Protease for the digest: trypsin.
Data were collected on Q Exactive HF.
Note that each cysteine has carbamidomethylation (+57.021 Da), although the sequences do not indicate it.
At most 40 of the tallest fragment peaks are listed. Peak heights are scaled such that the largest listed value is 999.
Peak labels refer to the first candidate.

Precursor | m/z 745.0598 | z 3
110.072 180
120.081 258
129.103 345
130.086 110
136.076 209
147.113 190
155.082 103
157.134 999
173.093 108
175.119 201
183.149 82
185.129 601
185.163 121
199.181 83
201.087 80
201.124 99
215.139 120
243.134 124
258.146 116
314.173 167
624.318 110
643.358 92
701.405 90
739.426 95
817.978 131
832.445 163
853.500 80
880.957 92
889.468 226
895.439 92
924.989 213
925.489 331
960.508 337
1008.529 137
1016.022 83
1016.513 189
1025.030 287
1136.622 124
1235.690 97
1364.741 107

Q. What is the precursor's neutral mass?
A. In daltons, 2232.158, from (m/z − 1.00728) × 3.

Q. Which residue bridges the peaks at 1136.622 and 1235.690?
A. The interval measures 99.068 and matches valine (V), residue mass 99.068.

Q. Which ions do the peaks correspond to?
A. 129.103: y1-H2O+, 130.086: y1-NH3+, 136.076: immonium Y, 147.113: y1+, 157.134: a2+, 173.093: int(EA-CO), 185.129: b2+, 201.087: int(EA), 215.139: int(LE-CO), 243.134: int(LE), 258.146: y2-NH3+, 314.173: b3+, 624.318: y4+, 739.426: y11++, 832.445: y13++, 880.957: y14-NH3++, 889.468: y14++, 895.439: y6+, 924.989: y15++, 925.489: y15++ iso1, 960.508: y16++, 1008.529: y7+, 1016.022: y17-H2O++, 1016.513: y17-NH3++, 1025.030: y17++, 1136.622: y8+, 1235.690: y9+, 1364.741: y10+

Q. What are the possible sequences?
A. ALEAANGELEVKIRDWYQK
P(correct): 99%
Other candidates: n/a

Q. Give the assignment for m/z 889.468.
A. m/z 889.468, ion y14++, the last 14 residues (NGELEVKIRDWYQK), charge 2+.

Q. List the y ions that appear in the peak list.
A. y1, y4, y6, y7, y8, y9, y10, y11, y13, y14, y15, y16 and y17.

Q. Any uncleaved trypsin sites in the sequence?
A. Number missed: 2, directly after K12 and R14.

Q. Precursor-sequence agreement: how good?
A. +1.7 ppm, based on a calculated m/z of 745.0586.